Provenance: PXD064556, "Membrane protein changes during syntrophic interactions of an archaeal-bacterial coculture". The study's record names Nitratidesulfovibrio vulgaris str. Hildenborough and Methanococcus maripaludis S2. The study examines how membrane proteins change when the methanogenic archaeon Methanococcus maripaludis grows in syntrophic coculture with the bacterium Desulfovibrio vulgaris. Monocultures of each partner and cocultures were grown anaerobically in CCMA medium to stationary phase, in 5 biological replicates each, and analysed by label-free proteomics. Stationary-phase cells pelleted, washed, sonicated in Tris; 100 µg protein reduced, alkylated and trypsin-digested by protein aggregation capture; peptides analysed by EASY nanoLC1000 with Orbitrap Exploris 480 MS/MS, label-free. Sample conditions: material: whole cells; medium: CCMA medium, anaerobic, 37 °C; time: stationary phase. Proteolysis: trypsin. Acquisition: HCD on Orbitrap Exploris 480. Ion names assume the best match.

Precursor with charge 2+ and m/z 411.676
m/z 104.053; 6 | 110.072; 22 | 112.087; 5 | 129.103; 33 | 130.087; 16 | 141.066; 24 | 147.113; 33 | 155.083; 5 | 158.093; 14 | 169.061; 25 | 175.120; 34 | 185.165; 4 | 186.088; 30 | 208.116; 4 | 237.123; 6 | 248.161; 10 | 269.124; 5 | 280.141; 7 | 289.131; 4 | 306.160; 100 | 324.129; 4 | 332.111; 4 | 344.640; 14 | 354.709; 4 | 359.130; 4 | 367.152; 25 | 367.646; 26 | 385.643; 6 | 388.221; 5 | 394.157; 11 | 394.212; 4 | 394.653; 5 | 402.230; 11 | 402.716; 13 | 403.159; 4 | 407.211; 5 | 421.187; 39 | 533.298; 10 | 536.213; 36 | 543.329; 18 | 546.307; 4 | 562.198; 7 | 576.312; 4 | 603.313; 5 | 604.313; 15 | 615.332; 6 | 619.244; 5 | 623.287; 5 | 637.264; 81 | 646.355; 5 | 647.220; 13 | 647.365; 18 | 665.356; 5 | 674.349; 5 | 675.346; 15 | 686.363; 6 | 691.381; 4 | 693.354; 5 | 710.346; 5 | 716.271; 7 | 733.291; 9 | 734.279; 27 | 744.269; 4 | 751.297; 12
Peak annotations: 104.053 (Imm-M); 112.087 (Imm-R-NH3); 158.093 (a2); 169.061 (b2-NH3); 175.120 (y1); 186.088 (b2); 269.124 (b3-H2O); 289.131 (y2-NH3); 306.160 (y2); 332.111 (int. TDD); 367.152 (y6-H2O²⁺); 367.646 (y6-NH3²⁺); 403.159 (prec-NH3²⁺); 421.187 (y3); 536.213 (y4); 619.244 (y5-H2O); 637.264 (y5); 733.291 (y6-H2O); 734.279 (y6-NH3); 751.297 (y6)
Top hit: ANTDDMR
How sure: 99%
Modified residues: none
Molecular formula: C30H51N11O14S
Theoretical neutral mass: 821.3338 Da
Explained intensity: 54%
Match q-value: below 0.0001
Source protein: UDP-glucose 6-dehydrogenase (ugd, Q72AT3)
Location: 330-336
Species: Nitratidesulfovibrio vulgaris
Neutral mass: 821.337 Da
Residues whose order the peaks leave open: none